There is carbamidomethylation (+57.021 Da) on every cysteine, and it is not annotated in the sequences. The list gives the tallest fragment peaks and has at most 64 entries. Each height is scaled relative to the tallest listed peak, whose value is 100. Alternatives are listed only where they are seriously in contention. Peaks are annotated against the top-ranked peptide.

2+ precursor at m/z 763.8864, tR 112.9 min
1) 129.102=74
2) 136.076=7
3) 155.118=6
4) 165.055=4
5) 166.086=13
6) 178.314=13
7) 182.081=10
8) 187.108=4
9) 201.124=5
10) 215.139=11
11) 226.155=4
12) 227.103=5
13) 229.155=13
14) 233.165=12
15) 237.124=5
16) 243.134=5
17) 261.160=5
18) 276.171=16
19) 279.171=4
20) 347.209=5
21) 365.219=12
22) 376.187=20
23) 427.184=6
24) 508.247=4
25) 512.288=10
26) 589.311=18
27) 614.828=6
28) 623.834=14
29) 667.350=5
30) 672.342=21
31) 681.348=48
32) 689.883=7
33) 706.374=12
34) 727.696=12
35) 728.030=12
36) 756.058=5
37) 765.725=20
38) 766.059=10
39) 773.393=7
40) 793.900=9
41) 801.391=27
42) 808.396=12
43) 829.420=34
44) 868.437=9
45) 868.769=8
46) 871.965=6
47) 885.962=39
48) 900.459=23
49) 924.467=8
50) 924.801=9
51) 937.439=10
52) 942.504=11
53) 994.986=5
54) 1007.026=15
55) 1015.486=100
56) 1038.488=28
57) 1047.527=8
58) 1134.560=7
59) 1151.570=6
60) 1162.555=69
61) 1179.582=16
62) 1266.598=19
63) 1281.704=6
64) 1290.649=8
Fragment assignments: 166.086 y1 +F | 237.124 y2 +A | 365.219 y3 +K | 512.288 y4 +F | 706.374 y12^2 | 589.311 b5 | 801.391 b7 +PD | 900.459 b8 +V | 1015.486 b9 +D | 508.247 b9^2 | 1162.555 b10 +F | 1290.649 b11 +K | 681.348 b12^2 +A | 347.209 y3-H2O | 623.834 y11-H2O^2 | 672.342 b12-H2O^2 | 773.393 a7 | 1134.560 a10 | 276.171 internal-FK | 427.184 internal-PDVD
Candidate peptides:
  DFRVAPDVDFKAF	99%
Theoretical neutral mass: 1525.7565 Da
Mass error: +1.1 ppm
Share of listed intensity explained: 44%
Bond coverage: 8 of 12
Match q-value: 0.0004
Observed mass: 1525.758 Da
Order taken from the database: F2-A5, P6-D7

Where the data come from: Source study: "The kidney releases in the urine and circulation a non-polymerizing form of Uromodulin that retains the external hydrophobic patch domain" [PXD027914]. Species sampled: Homo sapiens. The proteins had been digested by chymotrypsin. The peptide ions were fragmented by HCD.